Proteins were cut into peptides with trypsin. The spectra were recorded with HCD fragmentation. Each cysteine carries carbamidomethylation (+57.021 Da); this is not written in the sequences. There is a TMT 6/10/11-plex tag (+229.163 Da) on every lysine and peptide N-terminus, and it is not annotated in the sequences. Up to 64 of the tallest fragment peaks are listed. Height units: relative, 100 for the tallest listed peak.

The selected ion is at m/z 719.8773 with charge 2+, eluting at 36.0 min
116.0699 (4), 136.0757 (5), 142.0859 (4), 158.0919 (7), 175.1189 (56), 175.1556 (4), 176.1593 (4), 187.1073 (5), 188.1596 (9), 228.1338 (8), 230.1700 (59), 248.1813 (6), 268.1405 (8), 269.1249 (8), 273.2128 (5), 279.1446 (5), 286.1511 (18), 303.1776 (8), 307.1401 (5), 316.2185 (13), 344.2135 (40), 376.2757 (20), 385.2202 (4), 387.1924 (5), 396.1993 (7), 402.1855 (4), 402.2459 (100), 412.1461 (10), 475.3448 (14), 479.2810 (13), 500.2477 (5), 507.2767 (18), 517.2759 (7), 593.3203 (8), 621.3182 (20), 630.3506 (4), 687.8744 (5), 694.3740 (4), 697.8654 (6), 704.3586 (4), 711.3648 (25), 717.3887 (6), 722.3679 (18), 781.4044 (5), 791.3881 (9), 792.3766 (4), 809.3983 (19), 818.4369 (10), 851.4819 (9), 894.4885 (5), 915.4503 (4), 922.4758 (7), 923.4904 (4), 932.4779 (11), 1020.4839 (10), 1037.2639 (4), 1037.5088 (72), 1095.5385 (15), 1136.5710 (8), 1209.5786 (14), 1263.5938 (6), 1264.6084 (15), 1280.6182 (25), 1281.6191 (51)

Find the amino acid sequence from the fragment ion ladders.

The precursor ion at m/z 719.8773 carries charge 2+, so its neutral mass is 1437.740 Da.

y-ion series, C-terminus onward, starting at 19.018 (water plus a proton):
y1 175.1189: +156.1011 = R
y2 303.1776: +128.0587 = Q
y3 402.2459: +99.0683 = V
y4 517.2759: +115.0300 = D
y5 630.3506: +113.0747 = L/I
y6 717.3887: +87.0381 = S
y7 818.4369: +101.0482 = T
y8 932.4779: +114.0410 = N
y9 1095.5385: +163.0606 = Y
MH+ exceeds the last y ion by 343.21, corresponding to N with the terminal +229.16

b series, N-terminal end first, starting from the mass of a proton (1.007):
b1 344.2135: +343.2062 = N with the terminal +229.16
b2 507.2767: +163.0632 = Y
b3 621.3182: +114.0415 = N
b4 722.3679: +101.0497 = T
b5 809.3983: +87.0304 = S
b6 922.4758: +113.0775 = L/I
b7 1037.5088: +115.0330 = D
b8 1136.5710: +99.0622 = V
Last b -> MH+ - H2O (whole peptide): 284.17 = a gap that may be Q + R (this step gives no order)

Match: NYNTSLDVQR, calculated mass 1437.741 Da. The steps do not tell L from I, so the letters chosen there are not shown by the ladders.

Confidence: 99%
Annotation: 402.2459 [y3] | 1037.5088 [b7] | 230.1700 [intact tag] | 175.1189 [y1] | 344.2135 [b1] | 711.3648 [p-17^2+] | 621.3182 [b3] | 809.3983 [b5] | 286.1511 [y2-17] | 507.2767 [b2] | 722.3679 [b4] | 1095.5385 [y9] | 479.2810 [a2] | 316.2185 [a1] | 932.4779 [y8] | 818.4369 [y7] | 1020.4839 [b7-17] | 791.3881 [b5-18] | 593.3203 [a3] | 228.1338 [int(VQ)] | 1136.5710 [b8] | 303.1776 [y2] | 922.4758 [b6] | 158.0919 [y1-17] | 517.2759 [y4] | 717.3887 [y6] | 781.4044 [a5] | 500.2477 [y4-17] | 136.0757 [imm. Y] | 894.4885 [a6] | 792.3766 [b5-17] | 694.3740 [a4] | 630.3506 [y5] | 915.4503 [y8-17] | 704.3586 [b4-18] | 385.2202 [y3-17]